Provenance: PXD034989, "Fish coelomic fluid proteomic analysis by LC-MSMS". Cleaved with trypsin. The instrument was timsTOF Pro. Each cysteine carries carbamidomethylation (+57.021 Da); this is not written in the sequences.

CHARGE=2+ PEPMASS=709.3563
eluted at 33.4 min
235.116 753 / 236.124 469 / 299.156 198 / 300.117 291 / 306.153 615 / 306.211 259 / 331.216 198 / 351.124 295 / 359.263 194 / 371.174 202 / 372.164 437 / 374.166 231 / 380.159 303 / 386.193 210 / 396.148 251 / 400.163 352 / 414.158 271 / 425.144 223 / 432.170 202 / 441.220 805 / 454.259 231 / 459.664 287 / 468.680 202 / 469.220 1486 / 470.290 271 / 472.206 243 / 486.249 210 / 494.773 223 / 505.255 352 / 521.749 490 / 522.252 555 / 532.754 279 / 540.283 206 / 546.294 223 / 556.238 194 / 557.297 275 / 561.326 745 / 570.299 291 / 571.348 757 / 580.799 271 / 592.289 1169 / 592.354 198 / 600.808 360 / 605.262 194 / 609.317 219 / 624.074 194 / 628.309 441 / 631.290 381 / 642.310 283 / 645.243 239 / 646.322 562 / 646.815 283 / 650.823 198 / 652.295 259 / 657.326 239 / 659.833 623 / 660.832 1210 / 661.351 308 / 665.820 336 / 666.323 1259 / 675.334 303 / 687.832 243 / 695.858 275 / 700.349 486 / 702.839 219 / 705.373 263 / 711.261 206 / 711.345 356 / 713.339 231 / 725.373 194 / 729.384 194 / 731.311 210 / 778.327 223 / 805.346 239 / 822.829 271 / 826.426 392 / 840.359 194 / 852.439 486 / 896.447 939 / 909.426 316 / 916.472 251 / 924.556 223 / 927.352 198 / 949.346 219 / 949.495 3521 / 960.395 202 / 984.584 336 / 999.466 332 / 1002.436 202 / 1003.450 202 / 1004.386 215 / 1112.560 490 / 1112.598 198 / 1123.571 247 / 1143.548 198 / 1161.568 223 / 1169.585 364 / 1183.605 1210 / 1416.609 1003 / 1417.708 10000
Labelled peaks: 505.26 y4 | 592.29 y5 | 705.37 y6 | 852.44 y7 | 949.50 y8 | 1112.56 y9 | 1183.61 y10 | 660.83 y11++ | 235.12 b2 | 306.15 b3 | 469.22 b4 | 713.34 b6 | 826.43 b7 | 1143.55 b10 | 441.22 a4 | 700.35 precursor-H2O++ | 1417.71 precursor | 372.16 internal HAY | 546.29 internal PFLST | 675.33 internal PFLSTE
Peptide call: PHAYPFLSTEQK
Estimated confidence: confident, 99%
Lower-ranked matches: none found
PTMs: none
Formula: C66H96N16O19
Source protein: Fructose-bisphosphate aldolase (LOC113078106, A0A6P6ND21)
Residues: 2-13
Neutral mass: 1416.698 Da
Order taken from the database: T9-E10, Q11-K12